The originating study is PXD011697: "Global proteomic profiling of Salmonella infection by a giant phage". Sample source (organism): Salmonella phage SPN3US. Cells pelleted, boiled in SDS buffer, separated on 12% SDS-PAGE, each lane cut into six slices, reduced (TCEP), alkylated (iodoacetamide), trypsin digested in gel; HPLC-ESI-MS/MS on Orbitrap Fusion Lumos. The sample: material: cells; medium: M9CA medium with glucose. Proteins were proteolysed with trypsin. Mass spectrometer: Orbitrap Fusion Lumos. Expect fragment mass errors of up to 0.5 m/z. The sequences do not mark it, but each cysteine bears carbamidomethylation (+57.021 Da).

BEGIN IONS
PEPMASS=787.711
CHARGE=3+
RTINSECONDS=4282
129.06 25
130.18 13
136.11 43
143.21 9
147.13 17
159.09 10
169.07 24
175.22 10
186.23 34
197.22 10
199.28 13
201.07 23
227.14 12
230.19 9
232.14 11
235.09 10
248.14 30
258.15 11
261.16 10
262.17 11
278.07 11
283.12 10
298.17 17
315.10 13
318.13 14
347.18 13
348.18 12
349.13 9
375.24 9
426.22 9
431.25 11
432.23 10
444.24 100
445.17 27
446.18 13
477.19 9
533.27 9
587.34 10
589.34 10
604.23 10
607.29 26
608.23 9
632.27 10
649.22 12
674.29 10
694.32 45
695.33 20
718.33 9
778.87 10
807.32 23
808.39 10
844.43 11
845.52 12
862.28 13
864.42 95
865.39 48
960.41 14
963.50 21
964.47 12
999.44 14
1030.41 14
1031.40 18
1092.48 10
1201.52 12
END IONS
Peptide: GQYNWNTGYGGAEVGLSYPVTK
Confidence: confident
Molecular formula: C107H153N27O34; Calculated mass: 2360.1073 Da; Cleavages seen: 12 of 21; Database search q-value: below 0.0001; Measured neutral mass: 2360.111 Da
Peak annotations:
147.13  y1 +K
248.14  y2 +T
347.18  y3 +V
444.24  y4 +P
607.29  y5 +Y
694.32  y6 +S
807.32  y7 +L
864.42  y8 +G
963.50  y9 +V
1092.48  y10 +E
186.23  b2 +GQ
649.22  b5 +YNW
129.06  y1-H2O
426.22  y4-H2O
589.34  y5-H2O
136.11  imm Y
159.09  imm W
608.23  y5 M+1
695.33  y6 M+1
808.39  y7 M+1
865.39  y8 M+1
964.47  y9 M+1